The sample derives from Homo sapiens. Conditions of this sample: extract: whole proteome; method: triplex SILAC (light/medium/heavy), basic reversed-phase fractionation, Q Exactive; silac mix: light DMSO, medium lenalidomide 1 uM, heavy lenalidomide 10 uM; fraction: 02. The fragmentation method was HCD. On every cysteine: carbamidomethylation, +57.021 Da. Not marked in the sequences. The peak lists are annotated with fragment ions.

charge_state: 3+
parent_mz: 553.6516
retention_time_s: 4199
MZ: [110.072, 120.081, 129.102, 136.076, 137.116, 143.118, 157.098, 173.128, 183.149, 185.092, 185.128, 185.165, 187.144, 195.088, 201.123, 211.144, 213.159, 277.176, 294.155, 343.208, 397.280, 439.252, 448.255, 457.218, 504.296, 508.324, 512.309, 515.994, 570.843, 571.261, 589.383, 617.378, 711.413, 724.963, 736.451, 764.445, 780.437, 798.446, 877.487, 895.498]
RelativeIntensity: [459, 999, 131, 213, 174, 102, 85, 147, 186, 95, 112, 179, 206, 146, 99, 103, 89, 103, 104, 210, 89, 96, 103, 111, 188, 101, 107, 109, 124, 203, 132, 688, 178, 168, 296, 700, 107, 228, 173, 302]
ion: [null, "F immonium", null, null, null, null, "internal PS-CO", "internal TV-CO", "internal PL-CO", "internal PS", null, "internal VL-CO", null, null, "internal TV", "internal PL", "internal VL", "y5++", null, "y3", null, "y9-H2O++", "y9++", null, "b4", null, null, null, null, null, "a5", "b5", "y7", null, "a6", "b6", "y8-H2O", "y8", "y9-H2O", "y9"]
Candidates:
1. RFTVLFPSGTPLPAR, probability 99%
Intensity explained: 67%; Backbone bonds with an ion: 7 of 14; Species: Homo sapiens; Observed mass: 1657.933 Da